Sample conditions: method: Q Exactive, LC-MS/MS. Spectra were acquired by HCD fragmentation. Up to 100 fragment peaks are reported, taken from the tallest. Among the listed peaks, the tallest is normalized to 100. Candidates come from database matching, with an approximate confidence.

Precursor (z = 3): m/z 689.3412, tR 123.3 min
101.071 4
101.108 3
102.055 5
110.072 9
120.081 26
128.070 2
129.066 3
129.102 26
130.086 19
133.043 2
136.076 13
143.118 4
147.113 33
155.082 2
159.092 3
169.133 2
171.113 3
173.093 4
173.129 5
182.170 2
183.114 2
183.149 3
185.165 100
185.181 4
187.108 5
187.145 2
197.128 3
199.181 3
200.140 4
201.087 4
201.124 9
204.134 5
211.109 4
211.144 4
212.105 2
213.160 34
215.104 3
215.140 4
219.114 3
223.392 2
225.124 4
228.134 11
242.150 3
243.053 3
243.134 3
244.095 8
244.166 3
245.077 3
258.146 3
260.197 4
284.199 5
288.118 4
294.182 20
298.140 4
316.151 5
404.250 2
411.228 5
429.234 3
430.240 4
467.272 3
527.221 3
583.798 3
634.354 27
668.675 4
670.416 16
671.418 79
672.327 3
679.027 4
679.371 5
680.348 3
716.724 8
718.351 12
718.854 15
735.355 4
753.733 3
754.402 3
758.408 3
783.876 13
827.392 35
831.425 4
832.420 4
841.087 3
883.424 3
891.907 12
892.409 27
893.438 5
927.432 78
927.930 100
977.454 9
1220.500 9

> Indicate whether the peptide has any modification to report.
Yes. On the peptide: carbamidomethylation on C10.

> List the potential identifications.
LVAESMGEEC(cam)RGIPGSVFK
P(correct): 99%

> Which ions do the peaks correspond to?
  101.11 imm(K)
  102.06 imm(E)
  120.08 imm(F)
  129.10 y1-H2O
  130.09 y1-NH3
  133.04 imm(C(cam))
  143.12 internal-VA-CO
  147.11 y1
  155.08 internal-PG
  171.11 internal-VA
  173.09 internal-AE-CO
  183.15 internal-IP-CO
  185.17 a2
  187.11 internal-SV
  197.13 y3(2+)
  201.09 internal-AE
  211.14 internal-IP
  213.16 b2
  284.20 b3
  288.12 internal-AES
  294.18 y2
  634.35 y6
  718.35 y13(2+)
  718.85 y13(2+) M+1
  783.88 y14(2+)
  827.39 y15(2+)
  891.91 y16(2+)
  927.43 y17(2+)
  927.93 y17(2+) M+1

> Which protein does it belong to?
Glycine dehydrogenase (decarboxylating), mitochondrial (GLDC, P23378), residues 496 to 514.

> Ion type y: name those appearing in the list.
y1, y2, y3, y6, y13, y14, y15, y16 and y17.

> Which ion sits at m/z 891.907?
m/z 891.907 represents y16(2+), namely the last 16 residues (ESMGEECRGIPGSVFK), charge 2+.

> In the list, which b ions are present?
b2 and b3.